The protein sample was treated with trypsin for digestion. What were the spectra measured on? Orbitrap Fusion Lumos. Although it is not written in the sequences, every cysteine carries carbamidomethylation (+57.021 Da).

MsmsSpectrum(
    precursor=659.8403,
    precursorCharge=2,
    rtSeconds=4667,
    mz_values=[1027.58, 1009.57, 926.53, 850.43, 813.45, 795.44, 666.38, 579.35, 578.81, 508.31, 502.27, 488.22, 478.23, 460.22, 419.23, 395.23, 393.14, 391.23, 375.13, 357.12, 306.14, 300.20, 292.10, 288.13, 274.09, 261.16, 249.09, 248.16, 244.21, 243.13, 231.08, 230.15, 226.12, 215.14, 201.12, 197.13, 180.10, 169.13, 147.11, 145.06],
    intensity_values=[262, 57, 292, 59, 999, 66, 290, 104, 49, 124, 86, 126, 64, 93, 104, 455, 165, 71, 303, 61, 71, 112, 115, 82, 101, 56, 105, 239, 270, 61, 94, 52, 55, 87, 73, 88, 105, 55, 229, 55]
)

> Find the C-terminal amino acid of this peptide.
Lysine [K].

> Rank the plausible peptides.
GSM(ox)TIFSAIFTK, high, 99%

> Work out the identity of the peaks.
y7: 813.45
y3: 395.23
b4-H2O: 375.13
y8: 926.53
y6: 666.38
y9: 1027.58
y2: 248.16
y1: 147.11
b4: 393.14
b5-H2O: 488.22
y4: 508.31
b3: 292.10
int(M(ox)T): 249.09
int(IFSA): 419.23
y5: 579.35
b3-H2O: 274.09
int(M(ox)T-H2O): 231.08
int(TI-H2O): 197.13
int(TI): 215.14
int(FSA-H2O): 288.13
int(FSA): 306.14
y7-H2O: 795.44
y9-H2O: 1009.57
int(IF): 261.16
b2: 145.06
y2-H2O: 230.15
y10-H2O++: 578.81

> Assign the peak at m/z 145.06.
mz=145.06; ion=b2; description=the first 2 residues (GS), charge 1+

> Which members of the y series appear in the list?
y1, y2, y3, y4, y5, y6, y7, y8 and y9.

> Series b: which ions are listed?
b2, b3 and b4.

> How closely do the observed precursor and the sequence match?
The expected m/z is 659.8392, making the error +1.6 ppm.